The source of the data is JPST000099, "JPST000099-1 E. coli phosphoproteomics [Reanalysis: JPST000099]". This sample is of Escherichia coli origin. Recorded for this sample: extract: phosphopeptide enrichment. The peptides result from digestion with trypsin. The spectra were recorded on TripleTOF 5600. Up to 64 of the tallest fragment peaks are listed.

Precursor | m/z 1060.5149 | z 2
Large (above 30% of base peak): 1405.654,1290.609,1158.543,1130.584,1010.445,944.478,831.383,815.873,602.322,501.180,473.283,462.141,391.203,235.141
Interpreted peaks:
y4: 473.28
y5 +E: 602.32
y7 +ND: 831.38
y8 +I: 944.48
y10 +SV: 1130.58
y11 +C[Carbamidomethyl]: 1290.61
y12 +D: 1405.65
y14 2+ +PQ: 815.87
b10-H2O: 1158.54
a2: 235.14
Hits:
1) VYLNPQDC[Carbamidomethyl]SVINDEALNR - 90%
PTMs: carbamidomethylation on C8; Calculated mass: 2119.0004 Da; Precursor error: +7.0 ppm; Bonds covered: 8 of 17; Protein match: Putative glucose-6-phosphate 1-epimerase (yeaD, P39173); Protein positions: 210-227; Residues the ladder does not order: V1-N4, P5-Q6, S9-V10, N12-D13, A15-R18